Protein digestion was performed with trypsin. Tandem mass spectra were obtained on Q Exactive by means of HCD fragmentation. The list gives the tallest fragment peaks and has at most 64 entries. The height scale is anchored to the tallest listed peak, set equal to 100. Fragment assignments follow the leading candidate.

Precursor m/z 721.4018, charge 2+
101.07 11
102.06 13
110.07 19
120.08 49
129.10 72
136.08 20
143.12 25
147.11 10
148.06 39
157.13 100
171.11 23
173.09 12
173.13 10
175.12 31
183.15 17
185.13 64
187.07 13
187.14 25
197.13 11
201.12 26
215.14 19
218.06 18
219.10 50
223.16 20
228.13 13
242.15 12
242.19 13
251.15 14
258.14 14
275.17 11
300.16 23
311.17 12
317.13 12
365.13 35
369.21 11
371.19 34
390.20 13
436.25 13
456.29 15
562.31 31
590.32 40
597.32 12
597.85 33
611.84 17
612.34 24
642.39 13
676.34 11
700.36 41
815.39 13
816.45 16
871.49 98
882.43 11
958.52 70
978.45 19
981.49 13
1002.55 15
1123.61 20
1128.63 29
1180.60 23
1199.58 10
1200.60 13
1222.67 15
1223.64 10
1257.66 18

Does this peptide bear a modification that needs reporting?
No, there is none to report.

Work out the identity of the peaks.
147.11 y1, 275.17 y2, 390.20 y3, 590.32 y5, 871.49 y8, 436.25 y8^2, 958.52 y9, 1128.63 y11, 1257.66 y12, 185.13 b2, 371.19 b4, 129.10 y1-H2O, 258.14 y2-NH3, 157.13 a2, 300.16 IEG internal, 369.21 LSPA internal, 597.32 PAISID internal, 101.07 imm. Q, 102.06 imm. E

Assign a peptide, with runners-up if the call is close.
AIEGLSPAISIDQK [high, 99%]

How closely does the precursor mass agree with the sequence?
The theoretical value, m/z 721.3985, yields a relative error of +4.6 ppm.

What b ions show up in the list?
b2 and b4.

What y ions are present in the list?
y1, y2, y3, y5, y8, y9, y11 and y12.